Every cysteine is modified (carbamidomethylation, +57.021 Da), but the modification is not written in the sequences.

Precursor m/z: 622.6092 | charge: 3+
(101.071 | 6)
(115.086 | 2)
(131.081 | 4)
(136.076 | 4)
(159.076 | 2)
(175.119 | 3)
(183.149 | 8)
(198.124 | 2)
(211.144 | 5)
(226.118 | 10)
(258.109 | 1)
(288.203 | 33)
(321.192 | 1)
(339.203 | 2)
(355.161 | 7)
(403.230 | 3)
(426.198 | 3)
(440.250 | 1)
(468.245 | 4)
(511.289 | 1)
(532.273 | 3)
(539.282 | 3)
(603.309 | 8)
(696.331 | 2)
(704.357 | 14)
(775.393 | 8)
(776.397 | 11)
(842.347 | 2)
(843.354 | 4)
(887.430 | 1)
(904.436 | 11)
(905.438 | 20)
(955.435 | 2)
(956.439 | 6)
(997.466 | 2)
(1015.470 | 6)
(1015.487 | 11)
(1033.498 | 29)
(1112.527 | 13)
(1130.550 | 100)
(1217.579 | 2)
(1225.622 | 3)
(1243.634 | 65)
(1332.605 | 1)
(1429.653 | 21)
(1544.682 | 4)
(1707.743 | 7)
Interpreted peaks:
y11	1429.653
y13	1707.743
imm. Q	101.071
imm. Y	136.076
a2	131.081
y12	1544.682
y1	175.119
y9	1217.579
b2	159.076
y10	1332.605
First choice: SAYDPDEIEEEQRER - highly likely
Calculated mass: 1864.8075 Da
Matched intensity: 12%
Bonds covered: 6 of 14
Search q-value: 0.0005
Precursor neutral mass: 1864.806 Da
Residues whose order the peaks leave open: S1-A2, E7-E14

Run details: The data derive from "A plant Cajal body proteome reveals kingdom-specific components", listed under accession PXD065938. The sample is from Nicotiana benthamiana. Experimental condition: material: leaf nuclear fractions and isolated Cajal bodies; extract: fluorescence-activated sorted nuclei and particles, crosslink reversed; method: label-free, Orbitrap Exploris 480, top20 HCD; pooled peak list. Enzyme: trypsin. Processing: isotope clusters collapsed and converted to charge 1; other peaks left as measured.